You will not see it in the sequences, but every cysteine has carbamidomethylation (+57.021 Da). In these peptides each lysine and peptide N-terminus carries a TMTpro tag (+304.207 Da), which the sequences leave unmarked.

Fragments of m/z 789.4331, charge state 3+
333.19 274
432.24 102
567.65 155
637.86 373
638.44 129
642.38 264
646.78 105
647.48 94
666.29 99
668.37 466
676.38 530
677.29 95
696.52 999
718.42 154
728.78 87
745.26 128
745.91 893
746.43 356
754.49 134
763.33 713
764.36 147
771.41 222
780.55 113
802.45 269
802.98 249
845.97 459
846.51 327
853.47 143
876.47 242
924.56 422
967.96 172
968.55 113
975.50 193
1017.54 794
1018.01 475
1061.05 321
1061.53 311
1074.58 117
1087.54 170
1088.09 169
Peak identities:
- 333.19: y3 +SAR
- 432.24: y4 +V
- 676.38: y6 +DE
- 763.33: y7 +S
- 876.47: y8 +L
- 975.50: y9 +V
- 1074.58: y10 +V
- 853.47: b6
- 924.56: b7 +A
- 646.78: b11++
- 696.52: b12++ +V
- 745.91: b13++ +V
- 802.45: b14++ +L
- 845.97: b15++ +S
- 967.96: b17++ +DE
- 1017.54: b18++ +V
- 1061.05: b19++ +S
- 637.86: b11-H2O++
- 677.29: y6 isotope
- 764.36: y7 isotope
Proposed sequence: GLSAGYAPLSAVVLSDEVSAR (confidence 90%)
Precursor error: -1.7 ppm; Matched intensity: 64%; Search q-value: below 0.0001; Protein match: Acetylornithine aminotransferase (KY5_0302, A0A291Q0Q5); Location: 270-290; Organism: Streptomyces formicae; Observed mass: 2365.277 Da

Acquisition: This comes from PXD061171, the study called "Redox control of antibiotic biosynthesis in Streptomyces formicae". The biological source of the sample is Streptomyces formicae. Recorded for this sample: material: whole-cell biomass; medium: SFM agar; time: 5 days growth. The sample was digested using trypsin. Acquisition details: instrument Orbitrap Eclipse, fragmentation CID. Fragment tolerance: 0.5 m/z.